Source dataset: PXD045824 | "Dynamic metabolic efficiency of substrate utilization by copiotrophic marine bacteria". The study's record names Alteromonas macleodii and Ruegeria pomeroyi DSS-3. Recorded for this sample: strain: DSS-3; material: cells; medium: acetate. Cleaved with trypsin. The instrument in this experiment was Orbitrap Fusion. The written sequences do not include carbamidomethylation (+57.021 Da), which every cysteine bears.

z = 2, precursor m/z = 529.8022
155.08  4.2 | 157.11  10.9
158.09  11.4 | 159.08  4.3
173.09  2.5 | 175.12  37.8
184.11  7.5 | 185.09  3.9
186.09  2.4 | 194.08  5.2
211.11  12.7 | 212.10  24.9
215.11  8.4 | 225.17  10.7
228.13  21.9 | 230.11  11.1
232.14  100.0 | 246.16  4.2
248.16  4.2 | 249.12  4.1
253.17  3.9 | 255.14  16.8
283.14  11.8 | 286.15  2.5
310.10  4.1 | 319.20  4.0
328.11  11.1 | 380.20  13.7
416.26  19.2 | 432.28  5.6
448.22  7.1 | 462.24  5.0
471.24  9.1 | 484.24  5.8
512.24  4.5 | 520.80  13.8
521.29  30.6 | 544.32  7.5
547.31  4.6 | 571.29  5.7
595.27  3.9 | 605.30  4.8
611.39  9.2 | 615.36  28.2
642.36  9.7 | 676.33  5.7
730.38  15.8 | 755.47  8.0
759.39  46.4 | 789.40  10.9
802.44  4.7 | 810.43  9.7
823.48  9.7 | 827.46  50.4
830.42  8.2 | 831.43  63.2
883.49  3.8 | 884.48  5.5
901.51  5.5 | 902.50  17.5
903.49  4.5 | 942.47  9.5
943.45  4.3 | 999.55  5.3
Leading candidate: RIIVETDGR - near certain, 99%
Elemental formula: C44H79N15O15
Monoisotopic mass: 1057.5880 Da
Backbone bonds with an ion: 6 of 8
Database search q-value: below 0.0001
Species: Ruegeria pomeroyi
Precursor neutral mass: 1057.590 Da
What each peak is:
y1-H2O+	157.11
y1-NH3+	158.09
y1+	175.12
y2-NH3+	215.11
y2+	232.14
b2-NH3+	253.17
y4+	448.22
precursor-H2O++	520.80
precursor-NH3++	521.29
b5+	611.39
y6+	676.33
y7+	789.40
b7-NH3+	810.43
b7+	827.46
b8+	884.48
y8+	902.50
Likely interfering peptide: VQTDAQGLAR/2 at m/z 529.78, with b2+ 228.13, y2+ 246.16, y4+ 416.26, y5+ 544.32, y6+ 615.36, y7+ 730.38, y8+ 831.43